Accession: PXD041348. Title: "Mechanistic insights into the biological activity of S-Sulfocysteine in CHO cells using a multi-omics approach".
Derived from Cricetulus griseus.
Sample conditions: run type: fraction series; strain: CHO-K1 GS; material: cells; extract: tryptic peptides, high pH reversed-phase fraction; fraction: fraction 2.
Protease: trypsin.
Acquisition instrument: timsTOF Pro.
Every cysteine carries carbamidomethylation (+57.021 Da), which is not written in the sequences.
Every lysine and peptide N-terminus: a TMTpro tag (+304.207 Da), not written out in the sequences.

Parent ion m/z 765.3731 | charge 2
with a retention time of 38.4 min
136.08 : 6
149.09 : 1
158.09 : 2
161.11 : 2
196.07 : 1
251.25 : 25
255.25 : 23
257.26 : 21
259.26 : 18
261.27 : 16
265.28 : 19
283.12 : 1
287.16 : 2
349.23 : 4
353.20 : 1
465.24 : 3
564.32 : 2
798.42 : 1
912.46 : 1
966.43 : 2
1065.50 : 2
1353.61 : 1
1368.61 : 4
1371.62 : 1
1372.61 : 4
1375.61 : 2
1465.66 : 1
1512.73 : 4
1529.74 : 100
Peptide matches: {"CVAYNNQSNR": "90%"}
Modified residues: only the fixed ones
Molecular formula: C56[13C]7H101N19[15N]2O21S
Monoisotopic mass: 1528.7377 Da
Neutral mass: 1528.732 Da
Order not shown by the fragments: A3-Y4, N6-R10
Assignments:
136.08,Y immonium
158.09,y1-NH3+
465.24,b1+
564.32,b2+
798.42,b4+
912.46,b5+
966.43,y8+
1065.50,y9+
1529.74,precursor+